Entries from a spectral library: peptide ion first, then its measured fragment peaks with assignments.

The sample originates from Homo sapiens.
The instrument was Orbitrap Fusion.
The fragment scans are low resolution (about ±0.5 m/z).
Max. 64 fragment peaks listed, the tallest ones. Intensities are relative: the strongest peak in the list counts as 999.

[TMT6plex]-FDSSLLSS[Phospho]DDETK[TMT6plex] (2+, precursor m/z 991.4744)
376.23 51 y1
377.18 32 b1
475.27 34
476.27 38
477.24 25 y2
492.20 85 b2
501.20 16
604.30 18
605.29 28
606.30 82 y3
666.18 34 b4
721.32 65 y4
761.36 41 b5-H2O
779.27 42 b5
794.76 18
836.43 31 y5
856.09 17
862.42 46
876.30 31
892.41 149 b6
893.33 19 b6 iso1
904.13 19
905.34 25 y6-H3PO4
911.44 22
918.45 26
920.36 27
922.58 22
924.46 78
927.40 147
928.32 18
933.38 999
934.52 27
947.60 16
949.29 16
950.63 17
951.47 47 a7
955.36 29
958.64 28
959.29 27
961.34 22
962.22 29
964.28 23
964.96 20
966.93 18
970.26 20
971.93 20
973.42 542
974.38 89
975.33 16
976.67 16
979.37 34 b7
982.36 108 precursor-H2O++
1048.45 20 b8-H3PO4
1145.44 22
1163.46 36 b9-H3PO4
1203.33 16
1260.47 23
1261.42 30 b9
1278.34 36
1374.58 20
1376.50 33 b10
1392.54 54 y11-H3PO4
1407.55 18 b11-H3PO4
1490.57 34 y11
Match probability: 0.90
Close rivals: [TMT6plex]-FDSSLLS[Phospho]SDDETK[TMT6plex] (prob. 0.10)

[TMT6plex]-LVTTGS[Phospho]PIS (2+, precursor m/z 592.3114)
183.11 24
224.18 15
229.98 34
316.15 49 y3
343.28 15
375.25 15
376.25 105
407.98 16
412.42 14
420.22 34
425.14 123
432.87 16
434.21 277
442.26 183 b2
467.87 17
469.74 15
476.77 356
478.24 31
483.08 14
489.32 41
490.72 545 b8-H3PO4++
493.64 14
495.00 14
499.34 36
507.48 22
511.43 31
515.25 17
516.68 223
517.35 14
521.59 24
522.45 18
525.74 999
526.50 78
529.06 15
530.58 75
531.70 20
534.23 138
547.98 17
553.74 44
559.59 95
560.25 50
561.38 22
564.26 15
565.45 29
567.74 63
571.36 14
572.53 31
574.17 169
575.06 22
576.81 31
578.81 17
583.19 316 precursor-H2O++
583.86 26
586.26 46
620.94 15
641.16 35 y6
643.37 18
644.28 75
701.13 31
704.43 17
742.26 95 y7
770.34 148 b6-H3PO4
867.45 27 b7-H3PO4
868.30 74 b6
Match probability: 0.95